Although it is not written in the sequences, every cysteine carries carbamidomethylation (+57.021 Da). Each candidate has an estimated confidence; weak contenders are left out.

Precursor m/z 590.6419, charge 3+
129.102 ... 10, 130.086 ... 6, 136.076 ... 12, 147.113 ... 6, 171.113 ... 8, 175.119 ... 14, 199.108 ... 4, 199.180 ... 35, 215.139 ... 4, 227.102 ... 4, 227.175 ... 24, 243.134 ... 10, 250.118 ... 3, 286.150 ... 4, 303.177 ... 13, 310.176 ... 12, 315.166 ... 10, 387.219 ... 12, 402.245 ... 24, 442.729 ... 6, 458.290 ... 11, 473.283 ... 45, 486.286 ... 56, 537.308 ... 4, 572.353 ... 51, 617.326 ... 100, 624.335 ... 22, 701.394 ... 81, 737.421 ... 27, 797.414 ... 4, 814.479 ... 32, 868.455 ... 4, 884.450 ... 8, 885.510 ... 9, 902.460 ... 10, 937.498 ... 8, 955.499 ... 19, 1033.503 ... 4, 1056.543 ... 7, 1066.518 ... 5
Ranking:
- RVMVMPTSMLSNLYK, probability 99%
Molecular formula: C77H132N20O21S3
Precursor mass error: +0.0 ppm
Explained intensity: 51%
Backbone bonds with an ion: 11 of 14
Source protein: 4-vinyl reductase 4VR domain-containing protein (NVIE_000950, A0A060HL11)
Residues: 122-136
Species: Nitrososphaera viennensis
Observed mass: 1768.904 Da
Residues whose order the peaks leave open: R1-M3, N12-L13
What each peak is:
m/z 129.102: y1-H2O
m/z 130.086: y1-NH3
m/z 136.076: imm(Y)
m/z 147.113: y1
m/z 171.113: int PT-CO
m/z 199.108: int PT
m/z 310.176: y2
m/z 315.166: int LSN
m/z 387.219: b3
m/z 442.729: b8-H2O++
m/z 458.290: a4
m/z 486.286: b4
m/z 537.308: y4
m/z 617.326: b5
m/z 624.335: y5
m/z 737.421: y6
m/z 797.414: b7-H2O
m/z 868.455: y7
m/z 884.450: b8-H2O
m/z 902.460: b8
m/z 937.498: y8-H2O
m/z 955.499: y8
m/z 1033.503: b9
m/z 1056.543: y9

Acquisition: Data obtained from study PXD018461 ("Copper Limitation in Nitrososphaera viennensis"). This sample is of Nitrososphaera viennensis EN76 origin. Recorded for this sample: strain: EN76; material: cells; treatment: copper limitation (TETA chelator); time: 13 days; extract: TRIzol protein extract. Enzyme used for proteolysis: trypsin. The experiment used Q Exactive Plus as its mass spectrometer. These are deconvoluted peaks, so an ion of higher charge, the precursor included, can appear at its 1+ m/z.